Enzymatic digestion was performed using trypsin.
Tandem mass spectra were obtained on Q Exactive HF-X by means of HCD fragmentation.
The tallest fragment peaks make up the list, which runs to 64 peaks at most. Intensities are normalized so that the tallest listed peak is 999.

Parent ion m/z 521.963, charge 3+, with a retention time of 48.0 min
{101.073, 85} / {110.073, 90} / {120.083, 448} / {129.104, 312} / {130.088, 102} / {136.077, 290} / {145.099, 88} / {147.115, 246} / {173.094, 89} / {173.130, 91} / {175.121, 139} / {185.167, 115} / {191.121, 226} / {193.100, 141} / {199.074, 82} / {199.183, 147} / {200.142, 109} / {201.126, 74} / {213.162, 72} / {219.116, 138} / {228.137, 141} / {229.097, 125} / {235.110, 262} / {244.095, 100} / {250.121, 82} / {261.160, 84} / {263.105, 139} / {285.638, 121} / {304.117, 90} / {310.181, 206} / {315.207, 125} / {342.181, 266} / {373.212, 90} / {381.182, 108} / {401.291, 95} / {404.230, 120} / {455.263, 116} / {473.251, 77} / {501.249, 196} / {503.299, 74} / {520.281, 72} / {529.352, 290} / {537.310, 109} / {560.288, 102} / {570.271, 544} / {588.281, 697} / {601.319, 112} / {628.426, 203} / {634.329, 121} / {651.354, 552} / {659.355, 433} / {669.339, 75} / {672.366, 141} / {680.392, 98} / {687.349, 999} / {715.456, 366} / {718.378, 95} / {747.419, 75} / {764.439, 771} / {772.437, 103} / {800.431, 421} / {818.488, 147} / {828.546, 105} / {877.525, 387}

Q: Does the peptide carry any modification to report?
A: Modifications to report: none.

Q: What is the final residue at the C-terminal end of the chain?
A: Lysine (K).

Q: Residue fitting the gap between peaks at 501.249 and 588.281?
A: The peaks are 87.032 apart, matching serine (S) with residue mass 87.032.

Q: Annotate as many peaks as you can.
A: y1 +K 147.115, y2 +Y 310.181, y4 +NL 537.310, y5 +N 651.354, y6 +L 764.439, y7 +I 877.525, b5 501.249, b6 +S 588.281, b7 +V 687.349, b8 +I 800.431, y1-H2O 129.104, y1-NH3 130.088, y4-NH3 520.281, y5-NH3 634.329, y6-NH3 747.419, b6-H2O 570.271, b6-H2O^2 285.638, b7-H2O 669.339, a5 473.251, a6 560.288, a7 659.355, a8 772.437, internal VI-CO 185.167, internal LN-CO 200.142, internal VI 213.162, internal LN 228.137, internal NN 229.097, internal LNN 342.181, internal ILNN 455.263, immonium Y 136.077

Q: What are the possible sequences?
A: RDASASVILNNLYK 99%

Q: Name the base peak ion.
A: Ion b7 is the peak at m/z 687.349: the first 7 residues (RDASASV), charge 1+.

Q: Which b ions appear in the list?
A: b5, b6, b7 and b8.

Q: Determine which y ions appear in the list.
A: y1, y2, y4, y5, y6 and y7.